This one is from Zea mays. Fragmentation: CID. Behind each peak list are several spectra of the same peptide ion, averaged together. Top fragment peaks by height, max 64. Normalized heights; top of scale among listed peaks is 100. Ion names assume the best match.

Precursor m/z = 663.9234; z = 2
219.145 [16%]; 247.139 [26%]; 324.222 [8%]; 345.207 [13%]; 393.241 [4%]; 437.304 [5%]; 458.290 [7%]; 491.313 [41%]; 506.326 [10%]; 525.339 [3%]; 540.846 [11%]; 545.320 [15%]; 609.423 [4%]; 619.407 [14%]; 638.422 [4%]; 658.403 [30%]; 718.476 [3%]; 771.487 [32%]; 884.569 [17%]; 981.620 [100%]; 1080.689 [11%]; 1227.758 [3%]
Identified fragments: 981.620 = y9, 491.313 = y9²⁺, 771.487 = y7, 658.403 = y6, 247.139 = b2, 884.569 = y8, 219.145 = a2, 545.320 = y5, 345.207 = y3, 1080.689 = y10, 540.846 = y10²⁺, 324.222 = internal PLI, 458.290 = y4, 437.304 = internal PLIL, 1227.758 = y11
Best match: VFVPLILSLPTK (99%)
Molecular formula: C66H111N13O15
Monoisotopic mass: 1325.8323 Da
Residues the ladder does not order: P10-K12